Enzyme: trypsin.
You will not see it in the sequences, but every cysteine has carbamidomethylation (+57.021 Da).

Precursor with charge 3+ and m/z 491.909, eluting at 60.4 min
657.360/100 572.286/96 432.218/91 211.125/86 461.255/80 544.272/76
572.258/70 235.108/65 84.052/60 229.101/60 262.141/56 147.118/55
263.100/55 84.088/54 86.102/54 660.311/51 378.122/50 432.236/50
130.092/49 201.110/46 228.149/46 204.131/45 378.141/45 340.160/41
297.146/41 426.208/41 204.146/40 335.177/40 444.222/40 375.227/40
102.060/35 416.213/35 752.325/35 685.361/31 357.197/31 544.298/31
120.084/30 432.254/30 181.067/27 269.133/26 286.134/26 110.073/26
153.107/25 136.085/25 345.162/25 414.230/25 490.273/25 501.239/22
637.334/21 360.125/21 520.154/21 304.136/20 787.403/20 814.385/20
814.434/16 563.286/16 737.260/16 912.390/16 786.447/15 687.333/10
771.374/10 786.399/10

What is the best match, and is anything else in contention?
  ARESQLEPMPMGK [0.99]

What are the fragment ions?
204.131  y2
228.149  b2
335.177  y3
340.160  b3-NH3
426.208  b4-H2O
432.236  y4
444.222  b4
572.286  b5
660.311  y6
685.361  b6

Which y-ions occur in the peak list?
y2, y3, y4 and y6.